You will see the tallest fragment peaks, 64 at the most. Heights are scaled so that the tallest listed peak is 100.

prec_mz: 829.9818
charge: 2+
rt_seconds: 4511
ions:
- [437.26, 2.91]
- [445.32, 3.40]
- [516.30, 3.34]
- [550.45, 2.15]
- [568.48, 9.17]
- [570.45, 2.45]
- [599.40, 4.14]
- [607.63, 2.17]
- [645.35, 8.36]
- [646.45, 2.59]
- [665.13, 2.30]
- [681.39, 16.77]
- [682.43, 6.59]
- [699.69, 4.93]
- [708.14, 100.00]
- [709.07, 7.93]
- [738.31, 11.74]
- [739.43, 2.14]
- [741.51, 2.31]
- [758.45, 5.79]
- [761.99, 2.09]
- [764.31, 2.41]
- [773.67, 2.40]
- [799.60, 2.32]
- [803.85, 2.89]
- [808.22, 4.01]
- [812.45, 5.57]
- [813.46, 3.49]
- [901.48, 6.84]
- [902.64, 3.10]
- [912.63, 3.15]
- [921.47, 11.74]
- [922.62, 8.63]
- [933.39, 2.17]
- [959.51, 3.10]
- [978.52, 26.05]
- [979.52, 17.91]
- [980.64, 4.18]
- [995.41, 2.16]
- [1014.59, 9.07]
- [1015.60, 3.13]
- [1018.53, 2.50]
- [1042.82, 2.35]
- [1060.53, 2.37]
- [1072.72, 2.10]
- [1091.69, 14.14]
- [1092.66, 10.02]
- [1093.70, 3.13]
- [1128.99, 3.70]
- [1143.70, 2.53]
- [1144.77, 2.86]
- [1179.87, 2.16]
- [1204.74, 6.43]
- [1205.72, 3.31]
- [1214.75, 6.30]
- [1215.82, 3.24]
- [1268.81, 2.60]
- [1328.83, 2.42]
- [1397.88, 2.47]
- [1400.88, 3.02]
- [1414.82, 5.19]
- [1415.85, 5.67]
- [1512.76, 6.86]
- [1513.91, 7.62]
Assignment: LMPIIIGYLEANAIK
Est. probability: 0.99
Other candidates: nothing close
PTMs: none; Calculated mass: 1657.9477 Da; Precursor error: +0.8 ppm
Identified fragments:
| m/z | ion |
|---|---|
| 445.32 | y4 |
| 516.30 | y5 |
| 645.35 | y6 |
| 758.45 | y7 |
| 921.47 | y8 |
| 978.52 | y9 |
| 1091.69 | y10 |
| 1204.74 | y11 |
| 1414.82 | y13 |
| 708.14 | y13 2+ |
| 568.48 | b5 |
| 681.39 | b6 |
| 738.31 | b7 |
| 901.48 | b8 |
| 1014.59 | b9 |
| 1143.70 | b10 |
| 1214.75 | b11 |
| 1328.83 | b12 |
| 1512.76 | b14 |
| 1397.88 | y13-NH3 |
| 437.26 | b4-H2O |
| 550.45 | b5-H2O |
| 646.45 | y6 iso1 |
| 682.43 | b6 iso1 |
| 739.43 | b7 iso1 |
| 902.64 | b8 iso1 |
| 922.62 | y8 iso1 |
| 979.52 | y9 iso1 |
| 1015.60 | b9 iso1 |
| 1092.66 | y10 iso1 |
| 1205.72 | y11 iso1 |
| 1215.82 | b11 iso1 |
| 1415.85 | y13 iso1 |
| 1513.91 | b14 iso1 |

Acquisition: Recorded for this sample: run type: fraction series; organism: Methanosaeta and Candidatus Velamenicoccus archaeovorus (enrichment culture); material: cells; medium: methanogenic medium with limonene as carbon source; fraction: gel slice 10. Digestion enzyme: trypsin. Fragment spectra were generated by CID and measured on LTQ Orbitrap Velos. The fragment scans are low resolution (about ±0.5 m/z).